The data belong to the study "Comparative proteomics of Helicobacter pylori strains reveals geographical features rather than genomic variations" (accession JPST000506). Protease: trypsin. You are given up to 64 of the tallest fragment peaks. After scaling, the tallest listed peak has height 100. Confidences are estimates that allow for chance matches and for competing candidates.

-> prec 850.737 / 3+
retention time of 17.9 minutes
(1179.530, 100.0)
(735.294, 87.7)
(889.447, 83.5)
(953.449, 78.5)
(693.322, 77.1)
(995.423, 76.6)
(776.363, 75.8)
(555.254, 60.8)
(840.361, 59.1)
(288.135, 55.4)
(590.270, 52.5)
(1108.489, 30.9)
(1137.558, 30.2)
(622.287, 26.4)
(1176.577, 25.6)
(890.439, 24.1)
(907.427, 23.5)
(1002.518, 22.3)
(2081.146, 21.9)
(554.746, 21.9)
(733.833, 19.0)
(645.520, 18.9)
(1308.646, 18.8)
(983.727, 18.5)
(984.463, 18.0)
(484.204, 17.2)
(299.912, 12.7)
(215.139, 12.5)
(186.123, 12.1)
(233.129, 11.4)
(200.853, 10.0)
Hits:
* FPDSSSNPYLAFSAILM(+15.99)AGM(+15.99)DGVK 0.85
PTMs: oxidation on M17 and oxidation on M20 | Bond coverage: 9 of 23 | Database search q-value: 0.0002 | Measured neutral mass: 2549.189 Da
Assignments: 622.287 (y(6)), 693.322 (y(7)), 735.294 (b(7)), 776.363 (y(8)-CH4SO), 840.361 (y(8)), 889.447 (y(9)-CH4SO), 953.449 (y(9)), 995.423 (b(9)), 1108.489 (b(10)), 1137.558 (y(11)), 1179.530 (b(11))